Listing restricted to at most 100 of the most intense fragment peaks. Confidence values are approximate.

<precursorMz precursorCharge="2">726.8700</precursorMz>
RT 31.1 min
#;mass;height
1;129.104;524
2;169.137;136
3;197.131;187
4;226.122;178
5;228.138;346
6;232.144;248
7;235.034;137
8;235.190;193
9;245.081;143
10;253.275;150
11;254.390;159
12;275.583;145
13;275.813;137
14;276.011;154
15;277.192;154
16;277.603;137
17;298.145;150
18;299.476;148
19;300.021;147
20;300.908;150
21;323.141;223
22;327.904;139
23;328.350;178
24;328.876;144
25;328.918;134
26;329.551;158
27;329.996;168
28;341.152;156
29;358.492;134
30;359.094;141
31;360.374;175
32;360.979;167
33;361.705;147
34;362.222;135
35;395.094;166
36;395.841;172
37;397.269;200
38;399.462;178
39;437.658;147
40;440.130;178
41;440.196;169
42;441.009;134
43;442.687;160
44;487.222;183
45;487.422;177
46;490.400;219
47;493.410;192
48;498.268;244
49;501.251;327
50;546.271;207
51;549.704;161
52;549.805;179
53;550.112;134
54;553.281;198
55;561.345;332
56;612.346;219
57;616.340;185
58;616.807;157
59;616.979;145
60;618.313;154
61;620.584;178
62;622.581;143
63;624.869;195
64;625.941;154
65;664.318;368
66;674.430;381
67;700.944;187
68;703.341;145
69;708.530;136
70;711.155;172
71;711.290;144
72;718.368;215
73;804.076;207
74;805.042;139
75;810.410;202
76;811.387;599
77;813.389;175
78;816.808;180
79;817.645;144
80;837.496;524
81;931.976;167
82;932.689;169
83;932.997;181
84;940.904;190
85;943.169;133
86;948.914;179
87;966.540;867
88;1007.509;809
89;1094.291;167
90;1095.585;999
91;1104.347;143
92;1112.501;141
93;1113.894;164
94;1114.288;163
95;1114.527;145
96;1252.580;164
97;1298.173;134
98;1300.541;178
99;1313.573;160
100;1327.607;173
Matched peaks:
y5	561.345
y6	674.430
y7	837.496
y8	966.540
y9	1095.585
y10^2+	612.346
b4	487.222
b3-NH3	341.152
p-NH3^2+	718.368
Assignment: DNKEEYLTALTR
How sure: secure, 99%
Other candidates: none
Modified residues: none; Calculated monoisotopic mass: 1451.7256 Da; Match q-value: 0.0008; Measured neutral mass: 1451.725 Da

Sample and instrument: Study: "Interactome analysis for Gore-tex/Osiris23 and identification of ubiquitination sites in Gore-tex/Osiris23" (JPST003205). Sample source (organism): Drosophila melanogaster. The study asks how the ER protein Gore-tex/Osiris23 (Gox) drives nanopore formation in Drosophila olfactory hair cuticle through ER-phagy and endocytosis. Affinity purification mass spectrometry of tagged Gox expressed in S2 cells was used to find interacting proteins, and a PTM analysis mapped Gox ubiquitination sites. Sample details: strain: Schneider 2 (S2) cells; material: cultured cells; medium: Sf-900II serum-free medium. Protein digestion was performed with trypsin.